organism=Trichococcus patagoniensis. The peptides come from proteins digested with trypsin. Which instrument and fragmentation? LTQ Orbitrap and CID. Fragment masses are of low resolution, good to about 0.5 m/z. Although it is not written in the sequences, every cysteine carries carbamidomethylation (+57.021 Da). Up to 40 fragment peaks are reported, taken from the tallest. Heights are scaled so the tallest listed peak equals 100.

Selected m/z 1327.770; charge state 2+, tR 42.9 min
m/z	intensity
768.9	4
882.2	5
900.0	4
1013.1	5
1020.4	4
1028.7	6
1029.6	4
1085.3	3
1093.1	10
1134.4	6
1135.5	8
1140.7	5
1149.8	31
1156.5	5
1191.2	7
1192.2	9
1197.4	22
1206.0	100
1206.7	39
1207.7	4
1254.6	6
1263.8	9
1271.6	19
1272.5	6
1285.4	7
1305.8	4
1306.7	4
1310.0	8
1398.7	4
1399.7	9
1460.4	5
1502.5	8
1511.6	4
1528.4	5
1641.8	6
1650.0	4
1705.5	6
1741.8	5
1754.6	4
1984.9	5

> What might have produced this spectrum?
ASDVLAITEILEKHNATHIQIIPK
Estimated probability: 90%

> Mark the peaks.
b9-18: 882.2
y9: 1020.4
b20^2: 1093.1
y10: 1134.4
b21^2: 1149.8
y21^2: 1191.2
b22^2: 1206.0
y11: 1271.6
y11 13C: 1272.5
y12: 1399.7
y14: 1641.8
y17: 1984.9

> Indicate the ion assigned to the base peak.
m/z 1206.0: b22^2, the first 22 residues (ASDVLAITEILEKHNATHIQII), charge 2+.

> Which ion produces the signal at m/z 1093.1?
The ion b20^2 gives the peak at m/z 1093.1; it corresponds to the first 20 residues (ASDVLAITEILEKHNATHIQ), charge 2+.

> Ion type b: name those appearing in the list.
b20, b21 and b22.

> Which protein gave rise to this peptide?
Pyruvate kinase (C8U37_10753, A0A2T5ILI6), residues 197 to 220.